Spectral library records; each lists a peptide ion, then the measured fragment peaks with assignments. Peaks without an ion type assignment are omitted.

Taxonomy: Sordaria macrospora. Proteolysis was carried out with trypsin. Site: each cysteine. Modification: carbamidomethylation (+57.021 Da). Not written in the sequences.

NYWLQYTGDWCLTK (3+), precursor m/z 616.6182
129.102;103 "y1-H2O"
130.087;36 "y1-NH3"
136.076;1000 "Imm-Y"
147.113;136 "y1"
159.091;585 "Imm-W"
215.138;21 "int(LT)"
242.150;79 "int(LQ)"
248.159;176 "y2"
250.119;577 "a2"
261.088;36 "b2-NH3"
272.176;176 "int(WL-CO)"
278.113;161 "b2"
300.170;134 "int(WL)"
350.149;29 "int(YW)"
361.245;138 "y3"
375.169;29 "int(CLT)"
428.228;48 "int(WLQ)"
447.167;33 "b3-NH3"
462.147;23 "int(DWC)"
464.193;636 "b3"
503.264;23 "y4-H2O"
519.165;45 "int(GDWC)"
521.274;242 "y4"
577.275;242 "b4"
591.291;28 "int(YWLQ)"
705.335;38 "b5"
707.356;357 "y5"
822.381;164 "y6"
879.400;725 "y7"
980.451;304 "y8"
1125.505;90 "y9-H2O"
1143.511;90 "y9"
Est. probability: 0.99

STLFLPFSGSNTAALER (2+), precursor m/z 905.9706
175.119;30 "y1"
189.087;14 "b2"
217.133;22 "int(PF-CO)"
233.165;31 "int(LF-CO)"
245.128;14 "int(PF)"
261.160;51 "int(LF)"
284.161;156 "b3-H2O"
302.170;95 "b3"
332.161;11 "int(PFS)"
374.244;12 "int(LFL)"
421.245;59 "a4"
431.228;37 "y8^2"
449.240;75 "b4"
534.329;30 "a5"
562.319;10 "b5"
625.313;16 "y12^2"
774.407;15 "y7"
918.465;86 "y9"
1005.495;107 "y10"
1152.556;48 "y11"
1231.602;19 "y12-H2O"
1232.579;11 "y12-NH3"
1249.613;1000 "y12"
1362.720;95 "y13"
Est. probability: 0.99